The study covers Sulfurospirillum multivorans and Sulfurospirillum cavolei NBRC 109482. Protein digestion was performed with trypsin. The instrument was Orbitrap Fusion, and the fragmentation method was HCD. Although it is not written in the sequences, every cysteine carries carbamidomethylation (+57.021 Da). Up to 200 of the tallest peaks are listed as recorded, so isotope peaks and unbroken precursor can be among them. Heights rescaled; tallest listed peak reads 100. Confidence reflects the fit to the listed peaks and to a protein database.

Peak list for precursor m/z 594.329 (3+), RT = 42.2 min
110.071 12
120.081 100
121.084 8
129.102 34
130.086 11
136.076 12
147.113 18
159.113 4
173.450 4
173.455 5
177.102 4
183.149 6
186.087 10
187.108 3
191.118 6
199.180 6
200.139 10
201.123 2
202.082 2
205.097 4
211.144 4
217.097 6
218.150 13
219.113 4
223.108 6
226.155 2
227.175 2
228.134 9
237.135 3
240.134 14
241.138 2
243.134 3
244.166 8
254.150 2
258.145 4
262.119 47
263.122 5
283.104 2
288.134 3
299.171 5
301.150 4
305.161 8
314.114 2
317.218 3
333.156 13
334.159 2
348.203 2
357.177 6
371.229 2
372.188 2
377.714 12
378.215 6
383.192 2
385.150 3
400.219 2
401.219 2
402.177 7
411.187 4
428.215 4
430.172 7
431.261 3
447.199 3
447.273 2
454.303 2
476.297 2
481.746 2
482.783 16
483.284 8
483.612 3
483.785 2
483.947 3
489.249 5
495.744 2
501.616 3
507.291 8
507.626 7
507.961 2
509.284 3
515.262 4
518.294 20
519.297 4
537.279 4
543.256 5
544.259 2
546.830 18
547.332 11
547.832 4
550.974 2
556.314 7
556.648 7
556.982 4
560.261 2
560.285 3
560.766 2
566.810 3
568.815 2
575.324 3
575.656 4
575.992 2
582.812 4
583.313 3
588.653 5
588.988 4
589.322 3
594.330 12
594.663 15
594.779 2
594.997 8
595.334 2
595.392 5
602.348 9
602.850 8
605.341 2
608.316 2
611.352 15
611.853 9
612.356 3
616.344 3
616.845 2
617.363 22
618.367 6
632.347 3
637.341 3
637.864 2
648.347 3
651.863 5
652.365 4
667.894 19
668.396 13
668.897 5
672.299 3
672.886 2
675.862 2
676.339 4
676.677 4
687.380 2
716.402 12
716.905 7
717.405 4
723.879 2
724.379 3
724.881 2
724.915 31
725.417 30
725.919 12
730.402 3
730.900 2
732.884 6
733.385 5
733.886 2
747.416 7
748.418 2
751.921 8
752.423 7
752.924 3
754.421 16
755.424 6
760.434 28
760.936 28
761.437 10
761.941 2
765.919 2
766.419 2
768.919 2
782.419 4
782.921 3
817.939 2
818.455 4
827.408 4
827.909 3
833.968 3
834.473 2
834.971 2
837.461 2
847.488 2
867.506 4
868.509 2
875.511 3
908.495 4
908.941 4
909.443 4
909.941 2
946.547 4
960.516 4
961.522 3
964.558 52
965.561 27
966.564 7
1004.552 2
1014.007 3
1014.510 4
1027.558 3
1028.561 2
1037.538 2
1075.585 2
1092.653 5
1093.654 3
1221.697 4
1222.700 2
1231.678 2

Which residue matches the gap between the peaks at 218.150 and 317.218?
The residue matching the gap of 99.068 is valine (V), residue mass 99.068.

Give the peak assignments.
110.07 (H immonium), 120.08 (F immonium), 121.08 (F immonium M+1), 129.10 (y1-H2O), 130.09 (y1-NH3), 147.11 (y1), 159.11 (y3²⁺), 177.10 (int GF-CO), 183.15 (int PI-CO), 186.09 (int AN), 191.12 (int FA-CO), 200.14 (y2-H2O), 201.12 (y2-NH3), 202.08 (int SN), 205.10 (int GF), 211.14 (int PI), 218.15 (y2), 219.11 (int FA), 226.16 (int KP), 228.13 (int NL), 237.14 (int HV), 240.13 (int EK-H2O), 241.14 (int EK-H2O M+1), 243.13 (int LE), 258.15 (int EK), 262.12 (b3), 263.12 (b3 M+1), 299.17 (int ANL), 301.15 (int VSN), 305.16 (a4), 317.22 (y3), 333.16 (b4), 334.16 (b4 M+1), 348.20 (int PIH), 357.18 (int NLE), 371.23 (int LEK), 372.19 (int SNVA), 377.71 (y7²⁺), 378.22 (y7²⁺ M+1), 400.22 (int VSNV), 428.22 (int ANLE), 430.17 (b5-NH3), 431.26 (y4), 447.20 (b5), 447.27 (int PIHV), 476.30 (int KPIH), 482.78 (y9²⁺), 483.28 (y9²⁺ M+1), 483.79 (y9²⁺ M+2), 507.29 (y14³⁺), 507.63 (y14³⁺ M+1), 507.96 (y14³⁺ M+2), 518.29 (y5), 519.30 (y5 M+1), 543.26 (b6-NH3), 544.26 (b6-NH3 M+1), 546.83 (y10²⁺), 547.33 (y10²⁺ M+1), 547.83 (y10²⁺ M+2), 556.31 (y15³⁺), 556.65 (y15³⁺ M+1), 556.98 (y15³⁺ M+2), 560.29 (b6), 575.32 (y16³⁺), 575.66 (y16³⁺ M+1), 575.99 (y16³⁺ M+2), 582.81 (b11²⁺), 583.31 (b11²⁺ M+1), 588.65 (prec-NH3³⁺), 588.99 (prec-NH3³⁺ M+1), 589.32 (prec-NH3³⁺ M+2), 594.33 (prec³⁺), 594.66 (prec³⁺ M+1), 595.00 (prec³⁺ M+2), 595.33 (prec³⁺ M+3), 602.35 (y11-H2O²⁺), 602.85 (y11-H2O²⁺ M+1), 611.35 (y11²⁺), 611.85 (y11²⁺ M+1), 612.36 (y11²⁺ M+2), 617.36 (y6), 618.37 (y6 M+1), 632.35 (b12²⁺), 648.35 (int PIHVSN), 667.89 (y12²⁺), 668.40 (y12²⁺ M+1), 668.90 (y12²⁺ M+2), 672.30 (b7-NH3), 675.86 (b13²⁺), 716.40 (y13-NH3²⁺), 716.91 (y13-NH3²⁺ M+1), 717.41 (y13-NH3²⁺ M+2), 723.88 (b14-H2O²⁺), 724.92 (y13²⁺), 725.42 (y13²⁺ M+1), 725.92 (y13²⁺ M+2), 732.88 (b14²⁺), 733.39 (b14²⁺ M+1), 733.89 (b14²⁺ M+2), 751.92 (y14-NH3²⁺), 752.42 (y14-NH3²⁺ M+1), 752.92 (y14-NH3²⁺ M+2), 754.42 (y7), 755.42 (y7 M+1), 760.43 (y14²⁺), 760.94 (y14²⁺ M+1), 761.44 (y14²⁺ M+2), 761.94 (y14²⁺ M+3), 782.42 (b15²⁺), 782.92 (b15²⁺ M+1), 817.94 (b16²⁺), 833.97 (y15²⁺), 834.47 (y15²⁺ M+1), 834.97 (y15²⁺ M+2), 867.51 (y8), 868.51 (y8 M+1), 946.55 (y9-H2O), 964.56 (y9), 965.56 (y9 M+1), 966.56 (y9 M+2), 1027.56 (b10), 1028.56 (b10 M+1), 1092.65 (y10), 1093.65 (y10 M+1), 1221.70 (y11), 1222.70 (y11 M+1)

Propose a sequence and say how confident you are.
GGFANLEKPIHVSNVAK
Confidence in the match: very high
Likely interfering peptide: VSYPIYHIDNHEASLQAGHPK (4+), giving 187.11 (b2), 244.17 (y2), 509.28 (y5), 637.34 (y6), 837.46 (y8), 908.50 (y9), 1037.54 (y10)